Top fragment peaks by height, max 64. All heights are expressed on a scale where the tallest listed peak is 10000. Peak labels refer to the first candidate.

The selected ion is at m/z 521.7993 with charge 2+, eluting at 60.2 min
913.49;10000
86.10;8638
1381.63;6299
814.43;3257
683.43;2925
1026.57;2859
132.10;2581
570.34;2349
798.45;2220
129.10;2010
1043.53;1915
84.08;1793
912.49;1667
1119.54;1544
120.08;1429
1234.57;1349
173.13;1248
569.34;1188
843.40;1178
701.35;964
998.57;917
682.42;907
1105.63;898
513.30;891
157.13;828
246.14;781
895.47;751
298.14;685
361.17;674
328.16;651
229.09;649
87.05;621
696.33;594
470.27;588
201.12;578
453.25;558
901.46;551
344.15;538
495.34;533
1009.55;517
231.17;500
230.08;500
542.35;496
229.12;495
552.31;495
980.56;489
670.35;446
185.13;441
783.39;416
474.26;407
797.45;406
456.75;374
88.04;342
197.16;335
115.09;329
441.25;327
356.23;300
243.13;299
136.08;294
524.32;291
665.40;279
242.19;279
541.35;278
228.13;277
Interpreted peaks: 132.10: y1 +L, 246.14: y2 +N, 361.17: y3 +D, 474.26: y4 +I, 242.19: b2 +KI, 356.23: b3 +N, 470.27: b4 +N, 569.34: b5 +V, 682.42: b6 +I, 797.45: b7 +D, 228.13: y2-H2O, 229.12: y2-NH3, 344.15: y3-NH3, 783.39: y7-H2O, 453.25: b4-NH3, 552.31: b5-NH3, 665.40: b6-NH3, 541.35: a5, 328.16: NNV internal, 441.25: INNV internal, 84.08: imm K-NH3, 86.10: imm L/I, 87.05: imm N, 88.04: imm D
First choice: KINNVIDNL [firm]
Modifications: none
Cleavages seen: 7 of 8
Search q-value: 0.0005
Source protein: Interleukin enhancer-binding factor 2 (ILF2, Q12905)
Position in protein: 80-88
Order not fixed by the main ion series: K1-I2

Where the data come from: Material from Homo sapiens was analysed. Sample details: run type: fraction series; strain: SK-N-MC expressing HLA-A*02:01; material: cells; health: Ewing sarcoma; treatment: untreated; extract: HLA class I peptides (bb7.2 immunoprecipitation); fraction: 2. No enzymatic digestion preceded the measurement of these peptides. Data were collected on Orbitrap Fusion.